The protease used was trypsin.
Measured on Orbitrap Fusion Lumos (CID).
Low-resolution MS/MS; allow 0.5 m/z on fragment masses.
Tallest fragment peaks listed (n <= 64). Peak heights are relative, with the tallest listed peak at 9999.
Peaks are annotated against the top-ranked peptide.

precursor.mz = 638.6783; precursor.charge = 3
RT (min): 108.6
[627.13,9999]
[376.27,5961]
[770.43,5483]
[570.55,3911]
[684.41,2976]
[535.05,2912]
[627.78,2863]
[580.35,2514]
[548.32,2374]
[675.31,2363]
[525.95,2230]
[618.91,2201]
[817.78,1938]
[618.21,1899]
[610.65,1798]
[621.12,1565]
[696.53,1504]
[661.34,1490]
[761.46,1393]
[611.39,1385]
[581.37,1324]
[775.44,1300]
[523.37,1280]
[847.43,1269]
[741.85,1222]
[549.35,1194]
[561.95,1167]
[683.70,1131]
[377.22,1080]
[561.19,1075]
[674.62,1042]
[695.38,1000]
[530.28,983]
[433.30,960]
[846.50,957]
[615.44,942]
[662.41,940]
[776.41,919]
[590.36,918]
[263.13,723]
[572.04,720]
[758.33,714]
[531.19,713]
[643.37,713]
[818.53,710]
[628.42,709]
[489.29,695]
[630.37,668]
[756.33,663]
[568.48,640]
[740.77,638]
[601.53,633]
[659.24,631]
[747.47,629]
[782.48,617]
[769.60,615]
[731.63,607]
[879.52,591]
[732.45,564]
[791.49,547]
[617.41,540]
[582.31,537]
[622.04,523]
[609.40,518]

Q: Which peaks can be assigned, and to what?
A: [(376.27, "y1 +K(tmt)"), (523.37, "y2 +F"), (580.35, "y3 +G"), (695.38, "y4 +D"), (535.05, "y8(2+)"), (570.55, "y9(2+) +A"), (627.13, "y10(2+) +N"), (263.13, "b2 +VY"), (548.32, "b5 +ATI"), (661.34, "b6 +L"), (775.44, "b7 +N"), (846.50, "b8 +A"), (610.65, "b12(2+)"), (696.53, "b14(2+) +DG"), (530.28, "b5-18"), (643.37, "b6-18"), (747.47, "a7"), (377.22, "y1 iso1")]

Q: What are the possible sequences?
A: VYATILNAGTNTDGFK(tmt)
Estimated confidence: high, 99%